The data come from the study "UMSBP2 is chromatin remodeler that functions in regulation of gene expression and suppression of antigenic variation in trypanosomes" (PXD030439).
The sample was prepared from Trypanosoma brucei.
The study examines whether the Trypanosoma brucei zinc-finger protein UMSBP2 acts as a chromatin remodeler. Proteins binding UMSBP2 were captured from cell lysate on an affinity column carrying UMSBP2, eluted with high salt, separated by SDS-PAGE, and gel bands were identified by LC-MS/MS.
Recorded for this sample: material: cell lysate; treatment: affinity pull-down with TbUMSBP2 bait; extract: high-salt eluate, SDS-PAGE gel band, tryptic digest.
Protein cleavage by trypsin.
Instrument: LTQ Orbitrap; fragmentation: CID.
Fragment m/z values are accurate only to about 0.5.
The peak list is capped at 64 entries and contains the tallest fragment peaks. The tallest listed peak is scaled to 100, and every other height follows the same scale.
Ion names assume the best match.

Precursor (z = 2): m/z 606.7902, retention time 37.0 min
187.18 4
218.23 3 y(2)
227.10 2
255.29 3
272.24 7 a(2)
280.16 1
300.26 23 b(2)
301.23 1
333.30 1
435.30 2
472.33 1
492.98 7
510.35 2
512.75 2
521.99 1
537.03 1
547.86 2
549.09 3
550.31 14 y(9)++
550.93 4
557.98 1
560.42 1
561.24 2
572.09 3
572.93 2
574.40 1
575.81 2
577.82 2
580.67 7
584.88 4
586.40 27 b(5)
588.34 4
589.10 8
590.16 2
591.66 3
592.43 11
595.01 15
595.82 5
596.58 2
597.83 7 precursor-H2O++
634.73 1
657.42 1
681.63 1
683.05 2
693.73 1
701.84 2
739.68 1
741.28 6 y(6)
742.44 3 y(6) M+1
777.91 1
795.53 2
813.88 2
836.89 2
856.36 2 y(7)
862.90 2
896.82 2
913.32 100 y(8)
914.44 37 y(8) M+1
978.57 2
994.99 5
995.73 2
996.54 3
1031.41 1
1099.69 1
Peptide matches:
1. LWGDNFFDAK (secure)
Precursor error: +3.9 ppm | Matched intensity: 61% | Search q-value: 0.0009 | Protein match: Elongation factor 2 (Tb10.70.2650, Q38BE4) | Residues: 242-251 | Organism: Trypanosoma brucei | Precursor neutral mass: 1211.566 Da